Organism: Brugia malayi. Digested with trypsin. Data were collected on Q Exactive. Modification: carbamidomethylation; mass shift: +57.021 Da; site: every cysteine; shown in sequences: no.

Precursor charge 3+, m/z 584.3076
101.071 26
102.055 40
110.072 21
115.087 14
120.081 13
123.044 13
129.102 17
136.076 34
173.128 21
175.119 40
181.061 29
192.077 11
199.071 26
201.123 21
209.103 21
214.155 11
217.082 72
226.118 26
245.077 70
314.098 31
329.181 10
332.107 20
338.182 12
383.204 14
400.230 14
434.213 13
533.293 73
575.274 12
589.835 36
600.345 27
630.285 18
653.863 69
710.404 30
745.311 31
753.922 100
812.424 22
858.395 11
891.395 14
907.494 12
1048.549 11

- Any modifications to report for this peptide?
  Negative.

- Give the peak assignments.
  imm Q 101.071
imm E 102.055
SL-CO internal 173.128
y1 175.119
SL internal 201.123
a2 217.082
PQ internal 226.118
b2 245.077
b3-H2O 314.098
SLQ internal 329.181
b3 332.107
y3-NH3 383.204
y3 400.230
y9(2+) 533.293
y10(2+) 589.835
y5 600.345
y11(2+) 653.863
y12(2+) 710.404
y13(2+) 753.922
y7 812.424
y9-NH3 1048.549

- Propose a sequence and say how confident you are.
  - DESLQIPRPDTVPQR 0.99

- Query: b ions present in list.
  b2 and b3.

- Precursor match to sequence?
  Against the calculated m/z of 584.3076, the error is 0.0 ppm.